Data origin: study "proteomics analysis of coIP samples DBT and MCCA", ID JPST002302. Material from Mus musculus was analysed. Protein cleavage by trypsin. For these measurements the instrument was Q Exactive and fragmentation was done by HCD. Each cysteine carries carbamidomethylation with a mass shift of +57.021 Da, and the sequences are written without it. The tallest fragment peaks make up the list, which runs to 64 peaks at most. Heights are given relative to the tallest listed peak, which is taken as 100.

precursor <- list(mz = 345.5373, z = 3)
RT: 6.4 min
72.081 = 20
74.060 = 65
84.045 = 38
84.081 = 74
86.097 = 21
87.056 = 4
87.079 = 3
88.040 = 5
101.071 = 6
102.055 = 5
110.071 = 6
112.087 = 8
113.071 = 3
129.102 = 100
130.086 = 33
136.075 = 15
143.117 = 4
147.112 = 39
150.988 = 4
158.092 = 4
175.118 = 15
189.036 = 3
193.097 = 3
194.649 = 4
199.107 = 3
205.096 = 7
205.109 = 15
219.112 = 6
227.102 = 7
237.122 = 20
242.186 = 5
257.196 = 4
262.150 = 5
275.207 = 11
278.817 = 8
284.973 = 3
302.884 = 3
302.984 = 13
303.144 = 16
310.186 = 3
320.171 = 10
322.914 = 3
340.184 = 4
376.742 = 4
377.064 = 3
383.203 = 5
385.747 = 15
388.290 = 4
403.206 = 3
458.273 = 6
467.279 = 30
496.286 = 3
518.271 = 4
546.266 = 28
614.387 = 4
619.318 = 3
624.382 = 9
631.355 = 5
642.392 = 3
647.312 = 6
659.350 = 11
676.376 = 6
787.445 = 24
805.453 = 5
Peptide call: TYRPEIKK (99%)
Calculated monoisotopic mass: 1033.5920 Da
Error: -1.9 ppm
Explained intensity: 69%
Bond coverage: 7 of 7
Protein match: Laminin subunit alpha-2 (Lama2, Q60675)
Organism: Mus musculus
Measured neutral mass: 1033.590 Da
Annotated peaks: 74.060 is y1²⁺ | 84.045 is E-H2O immonium | 84.081 is K-NH3 immonium | 86.097 is L/I immonium | 102.055 is E immonium | 112.087 is R-NH3 immonium | 129.102 is y1-H2O | 130.086 is y1-NH3 | 136.075 is Y immonium | 147.112 is y1 | 194.649 is y3²⁺ | 237.122 is a2 | 257.196 is y2-H2O | 275.207 is y2 | 340.184 is internal PEI | 376.742 is y6-H2O²⁺ | 383.203 is internal RPE | 385.747 is y6²⁺ | 388.290 is y3 | 403.206 is b3-H2O | 458.273 is y7-H2O²⁺ | 467.279 is y7²⁺ | 496.286 is internal RPEI | 518.271 is b4 | 546.266 is internal YRPE | 614.387 is y5 | 619.318 is a5 | 647.312 is b5